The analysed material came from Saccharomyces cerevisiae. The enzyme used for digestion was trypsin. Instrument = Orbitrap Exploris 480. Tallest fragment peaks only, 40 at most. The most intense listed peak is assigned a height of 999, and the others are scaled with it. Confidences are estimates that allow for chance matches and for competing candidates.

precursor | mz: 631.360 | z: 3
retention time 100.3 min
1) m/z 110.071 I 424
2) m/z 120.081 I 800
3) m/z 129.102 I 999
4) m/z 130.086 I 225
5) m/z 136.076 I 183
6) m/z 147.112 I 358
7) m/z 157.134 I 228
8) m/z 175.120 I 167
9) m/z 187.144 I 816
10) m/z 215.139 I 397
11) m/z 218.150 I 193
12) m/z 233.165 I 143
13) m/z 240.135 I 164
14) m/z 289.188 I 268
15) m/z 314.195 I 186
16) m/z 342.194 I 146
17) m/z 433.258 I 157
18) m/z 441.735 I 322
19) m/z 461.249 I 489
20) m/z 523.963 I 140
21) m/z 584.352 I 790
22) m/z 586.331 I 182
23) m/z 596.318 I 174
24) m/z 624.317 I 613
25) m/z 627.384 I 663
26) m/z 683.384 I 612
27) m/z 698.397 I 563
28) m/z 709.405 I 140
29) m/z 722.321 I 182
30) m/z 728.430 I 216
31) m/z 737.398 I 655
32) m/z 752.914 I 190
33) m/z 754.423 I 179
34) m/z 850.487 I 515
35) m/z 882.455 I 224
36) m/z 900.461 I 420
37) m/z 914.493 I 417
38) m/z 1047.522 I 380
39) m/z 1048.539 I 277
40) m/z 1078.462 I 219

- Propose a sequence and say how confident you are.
  [-17.0265]-QVIHYIIKGETPAAVAAK
Confidence: 99%

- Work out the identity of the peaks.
  110.071 [imm. H], 129.102 [y1-18], 130.086 [y1-17], 136.076 [imm. Y], 147.112 [y1], 218.150 [y2], 240.135 [int(PAA)], 289.188 [y3], 314.195 [y7^2], 433.258 [a4], 461.249 [b4], 596.318 [a5], 624.317 [b5], 627.384 [y7], 709.405 [a6], 728.430 [y8], 737.398 [b6], 752.914 [b14^2], 850.487 [b7], 914.493 [y10]

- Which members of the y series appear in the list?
  y1, y2, y3, y7, y8 and y10.

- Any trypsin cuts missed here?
  After K8; 1 in total.

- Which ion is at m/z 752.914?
  That peak, m/z 752.914, is b14^2: the first 14 residues (QVIHYIIKGETPAA), charge 2+.